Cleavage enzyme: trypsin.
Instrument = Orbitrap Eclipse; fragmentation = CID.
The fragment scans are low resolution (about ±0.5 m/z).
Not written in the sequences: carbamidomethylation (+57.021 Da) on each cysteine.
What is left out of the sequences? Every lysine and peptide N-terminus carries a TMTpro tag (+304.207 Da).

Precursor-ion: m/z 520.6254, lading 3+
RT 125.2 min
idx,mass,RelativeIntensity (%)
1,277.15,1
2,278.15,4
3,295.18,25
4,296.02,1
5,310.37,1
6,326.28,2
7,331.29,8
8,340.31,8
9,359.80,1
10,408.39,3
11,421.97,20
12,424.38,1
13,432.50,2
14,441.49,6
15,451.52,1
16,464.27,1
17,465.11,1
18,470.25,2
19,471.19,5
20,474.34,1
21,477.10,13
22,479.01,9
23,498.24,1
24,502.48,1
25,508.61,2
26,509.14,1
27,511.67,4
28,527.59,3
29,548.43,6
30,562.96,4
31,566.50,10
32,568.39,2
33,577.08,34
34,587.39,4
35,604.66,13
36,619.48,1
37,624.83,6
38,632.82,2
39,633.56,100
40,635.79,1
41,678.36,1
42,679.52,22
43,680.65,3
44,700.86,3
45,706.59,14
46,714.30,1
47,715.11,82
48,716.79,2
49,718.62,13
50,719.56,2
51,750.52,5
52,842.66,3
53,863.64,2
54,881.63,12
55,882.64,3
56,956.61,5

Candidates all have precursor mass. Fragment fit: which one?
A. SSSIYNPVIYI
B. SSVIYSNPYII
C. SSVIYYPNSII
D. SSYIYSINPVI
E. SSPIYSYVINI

Option A, SSSIYNPVIYI. Matched b and y fragment ions: 10 for A, 4 for B, 2 for C, 1 for D and 1 for E.

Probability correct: 0.99
Ion assignments:
295.18 → y2
340.31 → b4++
408.39 → y3
421.97 → b5++
479.01 → b6++
527.59 → b7++
548.43 → b3-H2O
566.50 → b3
577.08 → b8++
604.66 → y5
633.56 → b9++
679.52 → b4
680.65 → b4 isotope
715.11 → b10++
718.62 → y6
719.56 → y6 isotope
842.66 → b5
881.63 → y7
882.64 → y7 isotope
956.61 → b6